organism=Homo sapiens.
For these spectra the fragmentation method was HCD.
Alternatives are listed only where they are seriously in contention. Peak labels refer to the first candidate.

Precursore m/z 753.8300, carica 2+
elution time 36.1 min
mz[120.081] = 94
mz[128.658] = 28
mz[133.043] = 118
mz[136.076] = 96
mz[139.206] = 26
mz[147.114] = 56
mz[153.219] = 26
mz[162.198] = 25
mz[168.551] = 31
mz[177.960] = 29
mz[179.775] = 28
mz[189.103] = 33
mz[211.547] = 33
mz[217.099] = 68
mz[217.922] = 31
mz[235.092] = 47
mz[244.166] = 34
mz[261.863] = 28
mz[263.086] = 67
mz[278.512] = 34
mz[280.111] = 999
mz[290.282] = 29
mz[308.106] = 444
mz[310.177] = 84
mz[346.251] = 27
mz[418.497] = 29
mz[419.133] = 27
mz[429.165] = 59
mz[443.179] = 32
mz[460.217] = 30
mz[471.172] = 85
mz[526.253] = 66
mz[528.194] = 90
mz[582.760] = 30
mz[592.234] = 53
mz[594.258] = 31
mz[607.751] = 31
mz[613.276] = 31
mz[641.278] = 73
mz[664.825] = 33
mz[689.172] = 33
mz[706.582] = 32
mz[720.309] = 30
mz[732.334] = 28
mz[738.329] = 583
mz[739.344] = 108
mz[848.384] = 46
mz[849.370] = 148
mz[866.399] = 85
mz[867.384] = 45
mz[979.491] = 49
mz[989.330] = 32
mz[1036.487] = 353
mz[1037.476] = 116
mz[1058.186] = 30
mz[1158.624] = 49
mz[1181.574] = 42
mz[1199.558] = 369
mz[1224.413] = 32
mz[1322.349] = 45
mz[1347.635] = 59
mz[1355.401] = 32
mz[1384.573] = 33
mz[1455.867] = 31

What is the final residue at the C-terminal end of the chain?
Residue: lysine (K).

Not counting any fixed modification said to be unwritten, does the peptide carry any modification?
Yes, record carbamidomethylation on C1.

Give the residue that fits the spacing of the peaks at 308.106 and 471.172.
The spacing comes out at 163.066. That corresponds to tyrosine (Y), residue mass 163.063.

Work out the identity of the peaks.
mz,ion
147.114,y_1 +K
310.177,y_2 +Y
526.253,y_4 +SE
738.329,y_6 +PD
979.491,y_8 +LQ
1036.487,y_9 +G
1199.558,y_10 +Y
308.106,b_2 +C(cam)F
471.172,b_3 +Y
528.194,b_4 +G
641.278,b_5 +L
866.399,b_7 +QP
720.309,y_6-H2O
664.825,y_11-H2O++
848.384,b_7-H2O
849.370,b_7-NH3
133.043,a_1
280.111,a_2
443.179,a_3
429.165,PDSE internal
120.081,imm F
136.076,imm Y

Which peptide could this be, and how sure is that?
C(cam)FYGLQPDSEYK (prob. 0.99)

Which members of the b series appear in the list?
b2, b3, b4, b5 and b7.

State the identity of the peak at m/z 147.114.
The peak at m/z 147.114 is assigned to y_1, which represents the last residue (K), charge 1+.